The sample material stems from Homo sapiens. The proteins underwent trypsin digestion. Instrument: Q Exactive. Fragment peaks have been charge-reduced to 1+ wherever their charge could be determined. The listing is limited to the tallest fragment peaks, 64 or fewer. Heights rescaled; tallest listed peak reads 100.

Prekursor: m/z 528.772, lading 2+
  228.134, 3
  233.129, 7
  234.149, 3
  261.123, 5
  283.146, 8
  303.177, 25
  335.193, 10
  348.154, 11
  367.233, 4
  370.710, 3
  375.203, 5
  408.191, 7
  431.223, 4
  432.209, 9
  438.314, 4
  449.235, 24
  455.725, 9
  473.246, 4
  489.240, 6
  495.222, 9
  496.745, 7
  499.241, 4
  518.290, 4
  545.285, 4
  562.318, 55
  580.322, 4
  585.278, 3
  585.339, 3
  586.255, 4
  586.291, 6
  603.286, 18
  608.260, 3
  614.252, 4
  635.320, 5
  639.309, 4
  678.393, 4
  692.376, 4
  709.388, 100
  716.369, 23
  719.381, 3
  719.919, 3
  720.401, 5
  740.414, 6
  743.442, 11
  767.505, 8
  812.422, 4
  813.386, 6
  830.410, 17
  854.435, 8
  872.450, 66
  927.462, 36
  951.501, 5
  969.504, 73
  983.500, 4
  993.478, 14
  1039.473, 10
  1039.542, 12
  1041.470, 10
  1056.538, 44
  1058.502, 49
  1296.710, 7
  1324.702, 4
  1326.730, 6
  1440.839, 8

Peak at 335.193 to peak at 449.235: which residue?
The separation is 114.042, consistent with asparagine (N) at residue mass 114.043.

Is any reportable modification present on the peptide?
No reportable modification.

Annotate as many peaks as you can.
228.13 int. IN, 233.13 int. PY-CO, 261.12 int. PY, 335.19 y3+, 348.15 b3+, 375.20 int. FIN, 408.19 int. PYF, 431.22 y4-H2O+, 432.21 y4-NH3+, 449.24 y4+, 495.22 b4+, 562.32 y5+, 635.32 int. PYFIN, 709.39 y6+, 854.44 y7-H2O+, 872.45 y7+, 951.50 y8-H2O+, 969.50 y8+, 1056.54 precursor+

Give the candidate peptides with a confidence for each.
SPYFINTSK
Match confidence: confident, 99%
Runners-up: none

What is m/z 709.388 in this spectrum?
You are looking at y6+ at m/z 709.388, which corresponds to the last 6 residues (FINTSK), charge 1+.

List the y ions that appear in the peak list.
y3, y4, y5, y6, y7 and y8.

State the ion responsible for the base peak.
m/z 709.388, ion y6+, the last 6 residues (FINTSK), charge 1+.

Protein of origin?
60 kDa heat shock protein, mitochondrial (HSPD1, P10809), residues 225 to 233.